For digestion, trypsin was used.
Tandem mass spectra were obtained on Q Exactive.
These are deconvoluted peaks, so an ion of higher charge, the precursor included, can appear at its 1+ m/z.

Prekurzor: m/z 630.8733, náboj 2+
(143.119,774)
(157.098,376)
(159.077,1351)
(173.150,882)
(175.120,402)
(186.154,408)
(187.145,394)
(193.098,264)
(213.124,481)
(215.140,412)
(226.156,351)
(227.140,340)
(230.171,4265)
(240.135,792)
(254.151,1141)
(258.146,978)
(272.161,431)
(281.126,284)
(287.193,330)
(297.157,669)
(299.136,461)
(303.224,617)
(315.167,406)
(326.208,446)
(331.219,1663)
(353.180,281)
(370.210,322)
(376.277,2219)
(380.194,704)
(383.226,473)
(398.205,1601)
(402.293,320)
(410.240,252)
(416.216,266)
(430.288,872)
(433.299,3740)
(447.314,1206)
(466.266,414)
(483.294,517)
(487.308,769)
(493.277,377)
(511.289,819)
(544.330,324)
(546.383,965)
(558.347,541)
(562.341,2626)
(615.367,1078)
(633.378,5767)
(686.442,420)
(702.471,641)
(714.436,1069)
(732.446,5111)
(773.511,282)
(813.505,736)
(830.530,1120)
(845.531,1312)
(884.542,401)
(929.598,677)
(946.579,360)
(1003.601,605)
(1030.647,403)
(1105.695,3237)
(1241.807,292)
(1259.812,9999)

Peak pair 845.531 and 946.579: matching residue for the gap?
Spacing 101.048 -> threonine (T), residue mass 101.048.

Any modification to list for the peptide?
Yes, list a TMT 6/10/11-plex tag on K11.

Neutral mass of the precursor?
1259.732 Da, the result of (m/z minus 1.00728) times 2.

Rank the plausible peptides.
TGVGTIVAEGK(+229.16), 99%

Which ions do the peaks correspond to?
157.098 -> GV internal; 159.077 -> b2+; 187.145 -> TI-CO internal; 215.140 -> TI internal; 230.171 -> tag ion; 240.135 -> b3-H2O+; 254.151 -> GTI-H2O internal; 258.146 -> b3+; 272.161 -> GTI internal; 297.157 -> b4-H2O+; 315.167 -> b4+; 376.277 -> y1+; 398.205 -> b5-H2O+; 416.216 -> b5+; 433.299 -> y2+; 511.289 -> b6-H2O+; 544.330 -> y3-H2O+; 562.341 -> y3+; 615.367 -> y4-H2O+; 633.378 -> y4+; 714.436 -> y5-H2O+; 732.446 -> y5+; 845.531 -> y6+; 946.579 -> y7+; 1003.601 -> y8+

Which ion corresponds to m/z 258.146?
The annotation at m/z 258.146 is b3+, which stands for the first 3 residues (TGV), charge 1+.

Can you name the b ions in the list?
b2, b3, b4 and b5.

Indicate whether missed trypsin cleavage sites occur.
The peptide contains none.

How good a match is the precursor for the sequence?
Compared with the calculated m/z (630.8717), the error amounts to +2.6 ppm.